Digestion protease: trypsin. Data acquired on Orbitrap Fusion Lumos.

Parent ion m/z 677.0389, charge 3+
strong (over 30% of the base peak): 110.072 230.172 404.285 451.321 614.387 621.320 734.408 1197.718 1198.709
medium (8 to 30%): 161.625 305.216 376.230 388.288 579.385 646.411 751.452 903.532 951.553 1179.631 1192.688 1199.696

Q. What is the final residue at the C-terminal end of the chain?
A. Lysine (K)

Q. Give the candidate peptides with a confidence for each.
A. {"(+304.21)-DNSLQSETVHYK(+304.21)": 0.99}

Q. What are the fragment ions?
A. imm(H) (110.072); tag ion (305.216); y3++ (376.230); y1 (451.321); y2 (614.387); b3 (621.320); b4 (734.408); y3 (751.452); y5 (951.553)

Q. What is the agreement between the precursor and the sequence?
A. The error is +8.6 ppm relative to the theoretical m/z of 677.0330.

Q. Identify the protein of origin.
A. E3 ubiquitin ligase Rnf157 (Rnf157, Q3TEL6), residues 153 to 164.

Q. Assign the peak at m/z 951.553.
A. m/z 951.553 is identified as y5, representing the last 5 residues (TVHYK), charge 1+.